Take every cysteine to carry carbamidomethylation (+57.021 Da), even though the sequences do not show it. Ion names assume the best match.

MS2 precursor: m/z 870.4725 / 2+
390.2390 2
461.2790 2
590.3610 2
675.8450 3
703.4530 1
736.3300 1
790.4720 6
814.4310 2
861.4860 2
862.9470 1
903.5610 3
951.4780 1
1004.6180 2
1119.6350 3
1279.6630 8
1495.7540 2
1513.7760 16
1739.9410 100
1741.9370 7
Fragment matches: {"y5": 590.36, "y6 +L": 703.45, "y7 +S": 790.47, "y8 +L": 903.56, "y9 +T": 1004.62, "y10 +D": 1119.64, "y11 +C": 1279.66, "y12 2+ +A": 675.85, "y13 +Y": 1513.78, "b3 +ILY": 390.24, "b4 +A": 461.28, "b6 +CD": 736.33, "y13-H2O": 1495.75, "precursor": 1739.94}
Match: ILYACDTLSLSSIKR [99%]
Elemental formula: C76H130N20O24S | Matched intensity: 92% | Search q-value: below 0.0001 | Source protein: Nucleotide-binding universal stress protein, UspA family (SAMN05444388_104354, A0A1M5MY90) | Location: 152-166 | Stretches of unproven order: S11-R15

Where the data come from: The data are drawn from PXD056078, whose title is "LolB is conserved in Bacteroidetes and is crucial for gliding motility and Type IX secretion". This sample is of Flavobacterium johnsoniae origin. Digestion protease: trypsin. The measurements were made on timsTOF Pro.